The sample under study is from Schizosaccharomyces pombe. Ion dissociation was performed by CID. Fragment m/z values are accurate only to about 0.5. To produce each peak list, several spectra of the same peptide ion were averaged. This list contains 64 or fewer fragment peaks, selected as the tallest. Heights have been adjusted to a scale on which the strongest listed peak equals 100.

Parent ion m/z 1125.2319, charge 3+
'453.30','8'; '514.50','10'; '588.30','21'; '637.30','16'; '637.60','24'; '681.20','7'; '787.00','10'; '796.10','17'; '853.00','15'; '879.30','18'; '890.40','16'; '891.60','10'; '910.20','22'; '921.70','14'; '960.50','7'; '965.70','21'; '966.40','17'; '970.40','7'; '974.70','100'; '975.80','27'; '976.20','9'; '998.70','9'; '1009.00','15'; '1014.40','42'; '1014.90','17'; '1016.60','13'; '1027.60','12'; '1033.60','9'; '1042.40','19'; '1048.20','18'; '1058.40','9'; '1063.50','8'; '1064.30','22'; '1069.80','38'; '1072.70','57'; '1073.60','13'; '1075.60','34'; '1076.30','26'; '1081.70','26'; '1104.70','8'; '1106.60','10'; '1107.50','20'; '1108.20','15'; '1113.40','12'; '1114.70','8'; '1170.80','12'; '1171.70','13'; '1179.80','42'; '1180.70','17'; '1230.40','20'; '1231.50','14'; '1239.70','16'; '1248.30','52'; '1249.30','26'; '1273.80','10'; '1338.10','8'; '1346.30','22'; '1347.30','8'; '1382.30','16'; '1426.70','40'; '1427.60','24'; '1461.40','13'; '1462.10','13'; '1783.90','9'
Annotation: y8 = 879.30, y9 = 1016.60, y11 = 1230.40, y13 = 1426.70, y16 = 1783.90, y27++ = 1461.40, b4 = 453.30, b9 = 890.40, b10 = 1027.60, b10++ = 514.50, b12++ = 637.60, b13++ = 681.20, b15++ = 796.10, b16++ = 853.00, b20++ = 1072.70, b22++ = 1179.80, b23++ = 1248.30, b25++ = 1346.30, b26+++ = 921.70, b30+++ = 1081.70, b20-H2O++ = 1063.50, b15-H2O++ or b22+++ = 787.00, b18++ or y27+++ = 974.70, b9 isotope = 891.60, y11 isotope = 1231.50, y13 isotope = 1427.60
Assignment: RQPAPPATAHFVSTENNEPVTLHPVAYDTTI
Confidence: near certain
Other candidates: nothing close
Calculated monoisotopic mass: 3372.6739 Da | Cleavages seen: 14 of 30 | Species: Schizosaccharomyces pombe | Residues whose order the peaks leave open: R1-A4, P5-A9, F11-V12, T14-E15, N17-E18, P19-V20, T21-L22, P24-V25, Y27-T30